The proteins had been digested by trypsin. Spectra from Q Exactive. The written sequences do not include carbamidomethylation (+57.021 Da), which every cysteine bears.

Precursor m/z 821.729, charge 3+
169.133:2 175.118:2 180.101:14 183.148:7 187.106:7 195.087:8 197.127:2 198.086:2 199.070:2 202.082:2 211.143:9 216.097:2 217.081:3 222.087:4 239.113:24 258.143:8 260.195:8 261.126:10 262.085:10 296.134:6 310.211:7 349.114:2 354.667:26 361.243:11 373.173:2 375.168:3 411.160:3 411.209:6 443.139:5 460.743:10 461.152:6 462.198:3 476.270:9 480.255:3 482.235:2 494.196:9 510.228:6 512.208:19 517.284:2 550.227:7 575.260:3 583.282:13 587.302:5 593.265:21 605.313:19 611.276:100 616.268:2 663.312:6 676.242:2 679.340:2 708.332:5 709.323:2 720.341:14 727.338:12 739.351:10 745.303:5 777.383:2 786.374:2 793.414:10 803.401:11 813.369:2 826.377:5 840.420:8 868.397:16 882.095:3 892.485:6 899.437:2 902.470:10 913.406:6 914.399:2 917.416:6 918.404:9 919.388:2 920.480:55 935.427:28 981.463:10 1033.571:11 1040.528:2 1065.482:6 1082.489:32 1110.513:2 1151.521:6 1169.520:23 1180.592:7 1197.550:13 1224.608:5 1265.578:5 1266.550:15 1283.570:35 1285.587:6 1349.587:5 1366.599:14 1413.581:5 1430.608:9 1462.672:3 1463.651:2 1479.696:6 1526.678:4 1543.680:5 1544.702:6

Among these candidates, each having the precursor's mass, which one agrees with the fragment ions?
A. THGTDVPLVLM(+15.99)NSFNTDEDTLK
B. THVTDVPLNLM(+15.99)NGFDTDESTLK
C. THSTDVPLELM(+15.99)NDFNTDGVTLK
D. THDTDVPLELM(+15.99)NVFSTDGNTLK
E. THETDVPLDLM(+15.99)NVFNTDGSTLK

THGTDVPLVLM(+15.99)NSFNTDEDTLK, labeled A.

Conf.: 99%
Annotated peaks: {"260.195": "y_2", "361.243": "y_3", "476.270": "y_4", "605.313": "y_5", "720.341": "y_6", "935.427": "y_8", "1082.489": "y_9", "1169.520": "y_10", "1283.570": "y_11", "1430.608": "y_12", "1543.680": "y_13", "239.113": "b_2", "296.134": "b_3", "512.208": "b_5", "611.276": "b_6", "708.332": "b_7", "354.667": "b_7^2", "411.209": "b_8^2", "920.480": "b_9", "460.743": "b_9^2", "1033.571": "b_10", "517.284": "b_10^2", "1180.592": "b_11", "587.302": "y_5-H2O", "917.416": "y_8-H2O", "918.404": "y_8-NH3", "1065.482": "y_9-NH3", "1151.521": "y_10-H2O", "1266.550": "y_11-NH3", "1366.599": "y_12-CH4SO", "1413.581": "y_12-NH3", "1479.696": "y_13-CH4SO", "1526.678": "y_13-NH3", "813.369": "y_14-NH3^2", "494.196": "b_5-H2O", "593.265": "b_6-H2O", "803.401": "b_8-H2O", "902.470": "b_9-H2O", "583.282": "a_6", "892.485": "a_9", "169.133": "internal VP-CO", "183.148": "internal PL-CO", "195.087": "internal HG", "197.127": "internal VP", "198.086": "internal NT-H2O", "199.070": "internal TD-H2O", "202.082": "internal NS", "211.143": "internal PL", "216.097": "internal NT", "217.081": "internal TD", "261.126": "internal LM(+15.99)", "262.085": "internal M(+15.99)N", "310.211": "internal VPL", "349.114": "internal M(+15.99)NS", "375.168": "internal LM(+15.99)N", "411.160": "internal HGTD", "461.152": "internal TDED", "462.198": "internal LM(+15.99)NS"}